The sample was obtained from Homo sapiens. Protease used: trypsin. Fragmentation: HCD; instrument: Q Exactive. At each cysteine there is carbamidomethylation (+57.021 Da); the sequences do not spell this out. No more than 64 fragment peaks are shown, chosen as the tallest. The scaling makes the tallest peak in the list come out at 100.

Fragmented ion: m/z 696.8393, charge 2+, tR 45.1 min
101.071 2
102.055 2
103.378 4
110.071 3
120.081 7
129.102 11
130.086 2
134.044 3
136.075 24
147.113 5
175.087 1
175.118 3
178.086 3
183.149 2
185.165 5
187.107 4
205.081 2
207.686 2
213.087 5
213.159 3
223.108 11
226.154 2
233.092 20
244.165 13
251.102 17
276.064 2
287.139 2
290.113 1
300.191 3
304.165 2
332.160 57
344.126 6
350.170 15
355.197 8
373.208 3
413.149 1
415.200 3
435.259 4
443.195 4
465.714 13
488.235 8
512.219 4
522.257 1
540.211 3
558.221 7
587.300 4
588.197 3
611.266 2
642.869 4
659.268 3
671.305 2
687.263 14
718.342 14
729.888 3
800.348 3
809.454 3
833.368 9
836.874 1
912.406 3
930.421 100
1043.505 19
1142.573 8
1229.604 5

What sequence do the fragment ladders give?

The precursor sits at m/z 696.8393 with charge 2+, so the neutral mass is 1391.664 Da.

y ions: C-terminus first, starting mass water plus a proton (19.018):
y1 147.113: +128.095 = K
y2 244.165: +97.052 = P
y3 373.208: +129.043 = E
y4 488.235: +115.027 = D
y5 587.300: +99.065 = V
y6 718.342: +131.042 = M
y7 833.368: +115.026 = D
y8 930.421: +97.053 = P
y9 1043.505: +113.084 = L/I
y10 1142.573: +99.068 = V
y11 1229.604: +87.031 = S
Subtracting the last y ion from MH+: 163.07 = Y

b series, N-terminal residue first, counted from a proton (1.007):
b2 251.102: +250.095 = possibly S + Y (order not shown)
b3 350.170: +99.068 = V

The match is the peptide YSVLPDMVDEPK. Its calculated mass is 1391.664 Da. Telling L from I takes more than these masses.

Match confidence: secure, 99%
Matched peaks: [(930.421, "y8"), (332.160, "b3-H2O"), (136.075, "immonium Y"), (233.092, "b2-H2O"), (1043.505, "y9"), (251.102, "b2"), (350.170, "b3"), (687.263, "int(PDMVDE)"), (718.342, "y6"), (244.165, "y2"), (465.714, "y8++"), (223.108, "a2"), (129.102, "y1-H2O"), (833.368, "y7"), (488.235, "y4"), (1142.573, "y10"), (355.197, "y3-H2O"), (558.221, "int(PDMVD)"), (344.126, "int(PDM)"), (185.165, "int(VL-CO)"), (213.087, "int(PD)"), (1229.604, "y11"), (147.113, "y1"), (187.107, "int(SV)"), (443.195, "int(PDMV)"), (587.300, "y5"), (300.191, "int(SVL)"), (912.406, "y8-H2O"), (373.208, "y3"), (213.159, "int(VL)"), (130.086, "y1-NH3"), (102.055, "immonium E"), (226.154, "y2-H2O"), (522.257, "y9++")]